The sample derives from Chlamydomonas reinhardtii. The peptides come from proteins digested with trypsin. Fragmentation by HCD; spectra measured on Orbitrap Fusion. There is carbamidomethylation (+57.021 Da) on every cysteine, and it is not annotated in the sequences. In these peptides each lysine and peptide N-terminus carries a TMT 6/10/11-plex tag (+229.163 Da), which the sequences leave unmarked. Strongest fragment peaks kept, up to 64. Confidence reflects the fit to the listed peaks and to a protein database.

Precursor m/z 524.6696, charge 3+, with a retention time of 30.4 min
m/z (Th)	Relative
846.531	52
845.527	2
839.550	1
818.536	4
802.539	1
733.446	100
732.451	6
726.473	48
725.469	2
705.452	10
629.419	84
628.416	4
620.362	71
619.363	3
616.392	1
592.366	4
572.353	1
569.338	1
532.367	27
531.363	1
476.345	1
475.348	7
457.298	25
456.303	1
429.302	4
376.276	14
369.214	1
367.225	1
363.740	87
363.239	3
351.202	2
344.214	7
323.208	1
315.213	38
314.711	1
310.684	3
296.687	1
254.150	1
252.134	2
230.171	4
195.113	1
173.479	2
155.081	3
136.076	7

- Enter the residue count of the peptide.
  Residue count: 10.

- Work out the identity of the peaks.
    136.08 imm Y
  155.08 int(PG)
  195.11 int(PP)
  230.17 cleaved tag
  252.13 int(PPG)
  254.15 int(PGV)
  315.21 y4++
  344.21 b1
  351.20 int(PPGV)
  363.74 y5++
  376.28 y1
  429.30 a2
  457.30 b2
  475.35 y2
  532.37 y3
  592.37 a3
  620.36 b3
  629.42 y4
  705.45 a4
  726.47 y5
  733.45 b4
  818.54 a5
  839.55 y6
  846.53 b5

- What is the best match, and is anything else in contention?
  1. NIYILPPGVK - firm

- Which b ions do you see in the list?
  b1, b2, b3, b4 and b5.

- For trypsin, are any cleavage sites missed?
  No, none.

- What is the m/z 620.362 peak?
  The ion observed at m/z 620.362 is b3. It represents the first 3 residues (NIY), charge 1+.